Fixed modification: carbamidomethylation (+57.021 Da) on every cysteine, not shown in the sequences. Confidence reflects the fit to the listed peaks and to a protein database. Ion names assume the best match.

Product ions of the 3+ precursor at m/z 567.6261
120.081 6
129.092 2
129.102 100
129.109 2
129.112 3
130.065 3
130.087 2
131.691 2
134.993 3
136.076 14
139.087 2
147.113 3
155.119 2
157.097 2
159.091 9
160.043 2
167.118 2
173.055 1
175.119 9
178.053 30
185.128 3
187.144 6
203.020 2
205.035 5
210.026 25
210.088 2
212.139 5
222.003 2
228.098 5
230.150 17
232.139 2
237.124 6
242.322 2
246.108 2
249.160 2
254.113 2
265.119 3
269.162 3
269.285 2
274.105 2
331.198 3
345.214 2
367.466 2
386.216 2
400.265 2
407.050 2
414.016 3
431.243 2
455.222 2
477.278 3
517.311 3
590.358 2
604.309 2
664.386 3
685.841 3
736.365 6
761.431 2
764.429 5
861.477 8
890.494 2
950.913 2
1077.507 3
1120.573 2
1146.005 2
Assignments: 230.150 = b2; 136.076 = immonium Y; 175.119 = y1; 736.365 = y12++; 212.139 = b2-H2O; 129.112 = immonium R; 664.386 = y5; 1077.507 = y9-NH3; 331.198 = b3; 685.841 = y11++; 604.309 = y10++; 232.139 = y2; 157.097 = b3-H2O++
Assignment: TKTYLDDAERLYGR 0.90
Modifications: none; Matched intensity: 20%; Cleavages seen: 6 of 13; Organism: Leishmania tarentolae

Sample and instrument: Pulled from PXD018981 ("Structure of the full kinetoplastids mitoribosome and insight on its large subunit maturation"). The study's record names Leishmania tarentolae and Trypanosoma cruzi cruzi. The protease here was trypsin. Fragmentation was carried out by HCD, with Q Exactive as the instrument.